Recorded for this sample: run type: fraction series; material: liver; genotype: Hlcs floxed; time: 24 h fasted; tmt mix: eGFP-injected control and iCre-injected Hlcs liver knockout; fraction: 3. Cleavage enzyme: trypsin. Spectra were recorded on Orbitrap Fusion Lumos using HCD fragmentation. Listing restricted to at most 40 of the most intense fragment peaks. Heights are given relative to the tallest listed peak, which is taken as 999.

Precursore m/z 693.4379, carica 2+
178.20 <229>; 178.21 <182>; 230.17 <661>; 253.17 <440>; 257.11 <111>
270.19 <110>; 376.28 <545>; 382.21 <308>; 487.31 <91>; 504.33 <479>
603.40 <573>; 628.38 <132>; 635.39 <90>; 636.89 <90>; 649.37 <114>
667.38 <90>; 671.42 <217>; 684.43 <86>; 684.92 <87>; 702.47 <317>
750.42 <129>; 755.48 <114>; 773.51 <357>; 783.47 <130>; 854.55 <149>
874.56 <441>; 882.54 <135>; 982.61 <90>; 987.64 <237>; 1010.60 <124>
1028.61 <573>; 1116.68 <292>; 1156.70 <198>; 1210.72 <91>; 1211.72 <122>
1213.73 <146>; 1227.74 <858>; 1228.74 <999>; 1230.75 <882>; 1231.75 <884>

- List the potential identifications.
  IRELTAVVQK[+229.1629], 0.99

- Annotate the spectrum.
  230.17 is tag ion | 253.17 is b2-NH3 | 270.19 is b2 | 376.28 is y1 | 382.21 is b3-NH3 | 487.31 is y2-NH3 | 504.33 is y2 | 603.40 is y3 | 628.38 is y9-NH3(2+) | 636.89 is y9(2+) | 667.38 is b6-NH3 | 684.43 is p-H2O(2+) | 684.92 is p-NH3(2+) | 702.47 is y4 | 755.48 is a7 | 773.51 is y5 | 783.47 is b7 | 854.55 is a8 | 874.56 is y6 | 882.54 is b8 | 982.61 is a9 | 987.64 is y7 | 1010.60 is b9 | 1116.68 is y8

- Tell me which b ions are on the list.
  b2, b7, b8 and b9.

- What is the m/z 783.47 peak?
  m/z 783.47 is due to b7, that is, the first 7 residues (IRELTAV), charge 1+.